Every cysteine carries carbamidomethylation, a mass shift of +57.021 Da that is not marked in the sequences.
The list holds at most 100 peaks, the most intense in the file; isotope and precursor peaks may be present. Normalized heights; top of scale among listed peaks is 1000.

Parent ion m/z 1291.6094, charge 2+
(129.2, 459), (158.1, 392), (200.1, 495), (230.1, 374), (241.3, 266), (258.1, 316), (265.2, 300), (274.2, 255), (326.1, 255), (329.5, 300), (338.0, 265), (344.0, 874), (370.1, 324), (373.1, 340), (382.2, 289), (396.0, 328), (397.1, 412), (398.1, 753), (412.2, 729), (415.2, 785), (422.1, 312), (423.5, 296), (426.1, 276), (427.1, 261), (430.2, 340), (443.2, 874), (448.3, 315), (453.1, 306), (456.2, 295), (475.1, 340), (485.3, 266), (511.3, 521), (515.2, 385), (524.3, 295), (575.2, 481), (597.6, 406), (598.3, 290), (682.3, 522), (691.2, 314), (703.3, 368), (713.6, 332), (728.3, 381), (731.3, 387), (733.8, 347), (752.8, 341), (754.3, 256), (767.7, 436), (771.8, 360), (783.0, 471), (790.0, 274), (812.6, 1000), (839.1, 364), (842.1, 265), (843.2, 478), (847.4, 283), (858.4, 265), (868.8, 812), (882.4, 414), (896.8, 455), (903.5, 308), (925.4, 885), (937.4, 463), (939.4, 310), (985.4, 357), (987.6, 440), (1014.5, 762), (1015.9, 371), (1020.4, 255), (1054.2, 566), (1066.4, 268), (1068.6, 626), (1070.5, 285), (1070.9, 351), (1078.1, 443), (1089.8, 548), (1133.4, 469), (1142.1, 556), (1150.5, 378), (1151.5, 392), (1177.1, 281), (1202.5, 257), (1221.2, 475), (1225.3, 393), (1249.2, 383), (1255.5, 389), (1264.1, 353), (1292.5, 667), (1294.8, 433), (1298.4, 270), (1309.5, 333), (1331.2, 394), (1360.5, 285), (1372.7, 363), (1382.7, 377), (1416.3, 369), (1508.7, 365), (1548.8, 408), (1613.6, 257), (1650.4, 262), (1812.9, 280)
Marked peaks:
m/z 373.1: y3 +LLK
m/z 987.6: y9
m/z 1150.5: y10 +Y
m/z 754.3: y13^2 +DEL
m/z 1070.5: y20^2
m/z 344.0: b4
m/z 443.2: b5 +V
m/z 847.4: b9
m/z 129.2: y1-H2O
m/z 326.1: b4-H2O
m/z 426.1: b5-NH3
m/z 682.3: b8-H2O
Call: GGNDVISGFGGNDELYGNRGDDLLK - strong
Modified residues: none | Bonds covered: 7 of 24 | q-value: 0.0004

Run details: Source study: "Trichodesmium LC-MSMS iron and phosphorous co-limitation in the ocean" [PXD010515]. The sample comes from Trichodesmium erythraeum IMS101. Sample conditions: strain: IMS101. Protease: trypsin. Instrument: Orbitrap Fusion. MS2 resolution: low (0.5 m/z tolerance).